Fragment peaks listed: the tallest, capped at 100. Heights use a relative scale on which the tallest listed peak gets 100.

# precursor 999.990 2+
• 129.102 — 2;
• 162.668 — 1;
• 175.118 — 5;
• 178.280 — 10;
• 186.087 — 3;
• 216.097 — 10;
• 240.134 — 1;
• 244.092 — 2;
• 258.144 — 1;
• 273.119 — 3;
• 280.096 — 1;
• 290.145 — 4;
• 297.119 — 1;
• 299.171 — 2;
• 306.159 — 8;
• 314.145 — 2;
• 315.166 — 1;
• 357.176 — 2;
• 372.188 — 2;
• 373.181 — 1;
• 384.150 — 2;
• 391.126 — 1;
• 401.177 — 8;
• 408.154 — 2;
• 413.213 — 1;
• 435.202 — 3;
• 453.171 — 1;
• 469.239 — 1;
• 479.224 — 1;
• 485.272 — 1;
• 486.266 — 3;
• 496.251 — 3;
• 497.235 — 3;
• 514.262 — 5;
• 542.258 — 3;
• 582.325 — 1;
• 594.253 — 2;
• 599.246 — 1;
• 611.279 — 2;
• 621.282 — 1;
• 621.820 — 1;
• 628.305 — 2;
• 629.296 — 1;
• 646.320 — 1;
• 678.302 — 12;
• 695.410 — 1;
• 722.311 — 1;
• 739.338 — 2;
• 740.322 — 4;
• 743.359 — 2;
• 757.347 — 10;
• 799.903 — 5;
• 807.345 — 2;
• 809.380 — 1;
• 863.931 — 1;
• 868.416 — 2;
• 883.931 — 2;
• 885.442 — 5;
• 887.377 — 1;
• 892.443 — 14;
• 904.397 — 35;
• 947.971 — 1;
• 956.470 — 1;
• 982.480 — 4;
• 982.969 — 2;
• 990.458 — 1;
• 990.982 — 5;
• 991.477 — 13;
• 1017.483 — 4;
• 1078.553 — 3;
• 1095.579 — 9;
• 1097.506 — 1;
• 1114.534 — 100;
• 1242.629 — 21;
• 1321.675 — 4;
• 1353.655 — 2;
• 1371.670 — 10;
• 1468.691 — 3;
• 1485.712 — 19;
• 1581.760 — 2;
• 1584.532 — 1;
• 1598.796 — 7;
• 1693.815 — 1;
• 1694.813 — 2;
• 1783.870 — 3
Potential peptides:
#1 SQGQLNEKPLPEGWEMR [secure, 99%]
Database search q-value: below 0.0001 | Species: Homo sapiens | Order taken from the database: none
Labelled peaks: y1 (175.118) | int(QG) (186.087) | b2 (216.097) | int(EK-H2O) (240.134) | int(NE) (244.092) | int(EK) (258.144) | b3 (273.119) | int(GQL) (299.171) | y2 (306.159) | int(QGQ) (314.145) | int(LNE) (357.176) | int(NEK) (372.188) | a4 (373.181) | b4-NH3 (384.150) | b4 (401.177) | int(GQLN) (413.213) | y3 (435.202) | int(NEKP) (469.239) | int(LNEK) (485.272) | a5 (486.266) | b5-H2O (496.251) | b5-NH3 (497.235) | b5 (514.262) | int(PEGWE) (599.246) | b6-NH3 (611.279) | y4 (621.282) | y10^2 (621.820) | b6 (628.305) | y5 (678.302) | b7-H2O (739.338) | b7-NH3 (740.322) | y12^2 (743.359) | b7 (757.347) | y13^2 (799.903) | y6 (807.345) | y14^2 (863.931) | b8-NH3 (868.416) | y15-NH3^2 (883.931) | b8 (885.442) | y7-NH3 (887.377) | y15^2 (892.443) | y7 (904.397) | y16^2 (956.470) | parent-H2O^2 (990.982) | parent-NH3^2 (991.477) | y8 (1017.483) | b10-NH3 (1078.553) | b10 (1095.579) | y9-NH3 (1097.506) | y9 (1114.534) | y10 (1242.629) | b12 (1321.675) | y11-H2O (1353.655) | y11 (1371.670) | y12-NH3 (1468.691) | y12 (1485.712) | y13-NH3 (1581.760) | y13 (1598.796) | b15 (1693.815) | b15 isotope (1694.813) | y15 (1783.870)

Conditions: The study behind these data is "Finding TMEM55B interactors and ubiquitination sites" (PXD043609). Biological source: Homo sapiens. Sample conditions: strain: U2OS; material: cells; genotype: overexpression of TMEM55B-GFP; extract: GFP immunoprecipitation, gel bands. Cleaved with trypsin. Data were collected with HCD fragmentation on Orbitrap Fusion Lumos.